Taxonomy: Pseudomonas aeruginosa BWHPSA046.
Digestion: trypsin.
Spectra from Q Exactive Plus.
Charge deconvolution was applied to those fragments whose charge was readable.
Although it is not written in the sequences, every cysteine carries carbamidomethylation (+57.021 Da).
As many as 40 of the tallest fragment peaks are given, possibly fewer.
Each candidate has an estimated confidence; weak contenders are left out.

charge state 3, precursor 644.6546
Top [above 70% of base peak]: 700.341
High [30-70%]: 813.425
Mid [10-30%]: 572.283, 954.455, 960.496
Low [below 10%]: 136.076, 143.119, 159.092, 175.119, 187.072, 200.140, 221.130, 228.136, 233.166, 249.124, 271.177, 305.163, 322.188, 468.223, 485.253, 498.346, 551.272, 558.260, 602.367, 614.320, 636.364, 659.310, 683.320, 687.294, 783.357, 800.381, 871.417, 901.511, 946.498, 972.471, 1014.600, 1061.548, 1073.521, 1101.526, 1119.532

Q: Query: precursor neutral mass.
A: The value is 1930.942 Da, the product of (m/z − 1.00728) and 3.

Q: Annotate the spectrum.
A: 175.119 y1+ +R | 322.188 y2+ +F | 485.253 y3+ +Y | 572.283 y4+ +S | 700.341 y6+ +GA | 813.425 y7+ +L | 960.496 y8+ +F | 1061.548 y9+ +T | 187.072 b2+ +AD | 687.294 b6+ | 800.381 b7+ +I | 871.417 b8+ +A | 972.471 b9+ +T | 1119.532 b10+ +F | 305.163 y2-NH3+ | 468.223 y3-NH3+ | 683.320 y6-NH3+ | 783.357 b7-NH3+ | 954.455 b9-H2O+ | 1101.526 b10-H2O+ | 221.130 internal-TF-CO | 249.124 internal-TF | 136.076 imm. Y

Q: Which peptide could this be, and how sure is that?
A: ADKQDEIATFLGASYFR (99%)

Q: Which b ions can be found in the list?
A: b2, b6, b7, b8, b9 and b10.

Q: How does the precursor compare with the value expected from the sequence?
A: m/z calculated: 644.6548. Resulting error: -0.3 ppm.

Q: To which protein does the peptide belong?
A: Glucans biosynthesis protein G (opgG, Q9HUA5), residues 155 to 171.